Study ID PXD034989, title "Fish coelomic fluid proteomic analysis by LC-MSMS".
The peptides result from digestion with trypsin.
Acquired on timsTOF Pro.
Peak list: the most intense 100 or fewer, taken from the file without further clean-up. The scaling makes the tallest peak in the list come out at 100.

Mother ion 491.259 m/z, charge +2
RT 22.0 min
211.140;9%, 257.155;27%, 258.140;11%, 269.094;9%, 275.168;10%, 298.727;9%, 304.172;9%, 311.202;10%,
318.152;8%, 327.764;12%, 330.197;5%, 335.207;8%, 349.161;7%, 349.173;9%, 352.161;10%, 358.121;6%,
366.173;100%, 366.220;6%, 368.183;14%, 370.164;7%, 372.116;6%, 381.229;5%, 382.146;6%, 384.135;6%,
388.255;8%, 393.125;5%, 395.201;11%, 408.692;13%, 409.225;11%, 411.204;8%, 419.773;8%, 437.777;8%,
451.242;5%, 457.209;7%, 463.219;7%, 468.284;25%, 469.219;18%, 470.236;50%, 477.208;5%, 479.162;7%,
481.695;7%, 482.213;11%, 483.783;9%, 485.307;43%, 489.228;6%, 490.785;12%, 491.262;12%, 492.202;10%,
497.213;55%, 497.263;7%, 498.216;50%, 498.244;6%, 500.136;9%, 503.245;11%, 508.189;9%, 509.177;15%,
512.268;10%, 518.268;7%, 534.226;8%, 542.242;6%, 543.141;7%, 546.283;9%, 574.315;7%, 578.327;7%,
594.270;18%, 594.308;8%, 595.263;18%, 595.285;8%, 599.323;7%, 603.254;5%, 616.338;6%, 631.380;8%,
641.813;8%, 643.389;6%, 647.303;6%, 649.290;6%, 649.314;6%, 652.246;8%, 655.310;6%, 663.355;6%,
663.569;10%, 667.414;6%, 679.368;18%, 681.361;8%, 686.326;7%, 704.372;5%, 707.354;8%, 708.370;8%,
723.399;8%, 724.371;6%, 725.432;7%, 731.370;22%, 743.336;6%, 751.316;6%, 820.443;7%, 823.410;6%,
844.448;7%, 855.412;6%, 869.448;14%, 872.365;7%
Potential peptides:
#1 HLDMPIQK, probability 99%
Chemical formula: C43H72N12O12S; Share of listed intensity explained: 36%; Bonds covered: 6 of 7; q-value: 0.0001; Neutral mass: 980.503 Da; Residues whose order the peaks leave open: Q7-K8
Labelled peaks: {"258.140": "y2-17", "275.168": "y2", "366.173": "b3", "388.255": "y3", "457.209": "int. LDMP", "468.284": "y4-17", "469.219": "a4", "470.236": "int. MPIQ", "485.307": "y4", "491.262": "precursor(2+)", "497.213": "b4", "594.270": "b5", "599.323": "y5-17", "616.338": "y5", "707.354": "b6", "731.370": "y6", "844.448": "y7"}